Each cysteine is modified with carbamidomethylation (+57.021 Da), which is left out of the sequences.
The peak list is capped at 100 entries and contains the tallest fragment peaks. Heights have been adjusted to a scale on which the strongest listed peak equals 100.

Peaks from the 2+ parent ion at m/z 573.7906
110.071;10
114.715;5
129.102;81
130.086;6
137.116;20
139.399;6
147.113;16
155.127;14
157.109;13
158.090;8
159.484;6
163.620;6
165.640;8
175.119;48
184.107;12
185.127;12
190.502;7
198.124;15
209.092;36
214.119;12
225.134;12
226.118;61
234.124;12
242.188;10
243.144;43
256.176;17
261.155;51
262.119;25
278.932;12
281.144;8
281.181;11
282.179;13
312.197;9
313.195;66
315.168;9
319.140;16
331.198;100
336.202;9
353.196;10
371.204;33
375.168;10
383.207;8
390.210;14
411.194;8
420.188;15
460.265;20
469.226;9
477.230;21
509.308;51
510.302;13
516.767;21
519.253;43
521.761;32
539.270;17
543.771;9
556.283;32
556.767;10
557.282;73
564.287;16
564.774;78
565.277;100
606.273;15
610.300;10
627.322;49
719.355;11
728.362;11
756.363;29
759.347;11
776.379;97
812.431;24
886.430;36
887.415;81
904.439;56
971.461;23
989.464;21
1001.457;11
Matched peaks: y1 +K at 147.113, y2 +N at 261.155, y4 +TD at 477.230, y5 +E at 606.273, y6 +L at 719.355, y7 +G at 776.379, y8 +Q at 904.439, y9++ +K at 516.767, b2 +NK at 243.144, b3 +Q at 371.204, b8 at 886.430, y1-H2O at 129.102, y1-NH3 at 130.086, y7-NH3 at 759.347, y8-NH3 at 887.415, b2-H2O at 225.134, b2-NH3 at 226.118, b3-H2O at 353.196, b4-NH3 at 411.194, precursor-NH3++ at 565.277
Peptide candidates: {"NKQGLETDNK": "secure, 99%"}
Formula: C46H79N15O19 | Calculated mass: 1145.5677 Da | Bonds covered: 8 of 9 | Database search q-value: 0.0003 | Protein match: Myosin-10 (MYH10, P35580) | Species: Homo sapiens | Residues whose order the peaks leave open: T7-D8

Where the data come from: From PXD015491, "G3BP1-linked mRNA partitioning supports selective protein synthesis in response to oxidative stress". Biological source: Homo sapiens. The sample: strain: PC-3; material: cells; extract: streptavidin pull-down of APEX-biotinylated proteins; silac mix: light empty-vector APEX control and heavy APEX-G3BP1. Protease for the digest: trypsin. For these measurements the instrument was Orbitrap Fusion Lumos and fragmentation was done by HCD.